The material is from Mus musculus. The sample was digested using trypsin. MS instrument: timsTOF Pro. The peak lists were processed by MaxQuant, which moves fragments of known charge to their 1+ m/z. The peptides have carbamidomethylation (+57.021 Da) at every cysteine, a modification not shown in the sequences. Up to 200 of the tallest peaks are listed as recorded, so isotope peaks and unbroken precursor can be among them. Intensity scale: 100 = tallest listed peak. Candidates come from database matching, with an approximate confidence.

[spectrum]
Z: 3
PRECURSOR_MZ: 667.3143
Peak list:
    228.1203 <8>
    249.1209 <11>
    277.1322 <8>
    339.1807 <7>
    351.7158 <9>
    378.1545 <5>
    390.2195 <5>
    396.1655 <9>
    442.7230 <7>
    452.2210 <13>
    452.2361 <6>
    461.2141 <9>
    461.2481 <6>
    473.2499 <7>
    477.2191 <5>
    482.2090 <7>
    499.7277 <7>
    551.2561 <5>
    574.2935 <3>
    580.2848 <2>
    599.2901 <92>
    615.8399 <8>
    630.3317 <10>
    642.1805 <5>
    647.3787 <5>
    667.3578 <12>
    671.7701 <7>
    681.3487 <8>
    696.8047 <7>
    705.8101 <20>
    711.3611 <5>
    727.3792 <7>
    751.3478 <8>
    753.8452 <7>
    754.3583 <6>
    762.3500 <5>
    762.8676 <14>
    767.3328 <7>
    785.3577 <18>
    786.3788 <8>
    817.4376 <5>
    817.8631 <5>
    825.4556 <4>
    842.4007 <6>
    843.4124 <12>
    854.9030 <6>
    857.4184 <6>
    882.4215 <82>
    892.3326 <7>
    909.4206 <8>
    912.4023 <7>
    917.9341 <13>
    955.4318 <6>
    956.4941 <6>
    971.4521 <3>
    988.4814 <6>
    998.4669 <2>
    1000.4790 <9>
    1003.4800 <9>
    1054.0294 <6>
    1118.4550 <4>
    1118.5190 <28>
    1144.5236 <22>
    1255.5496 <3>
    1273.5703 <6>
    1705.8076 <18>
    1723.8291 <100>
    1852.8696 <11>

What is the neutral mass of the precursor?
First m/z − 1.00728, then × 3: 1998.921 Da.

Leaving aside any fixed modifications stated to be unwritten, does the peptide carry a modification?
No modification to report.

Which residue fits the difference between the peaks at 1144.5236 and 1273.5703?
The residue matching the gap of 129.0467 is glutamate (E), residue mass 129.0426.

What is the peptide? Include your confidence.
FESIIHEFDPWFNYR (99%)

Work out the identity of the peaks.
249.12 a2; 452.22 y3; 599.29 y4; 696.80 y10-H2O 2+; 705.81 y10 2+; 727.38 b6; 753.85 y11-NH3 2+; 762.35 y11 2+; 785.36 y5; 882.42 y6; 917.93 y14-H2O 2+; 1003.48 b8; 1118.52 b9; 1144.52 y8; 1255.55 y9-H2O; 1273.57 y9; 1705.81 y13-H2O; 1723.83 y13; 1852.87 y14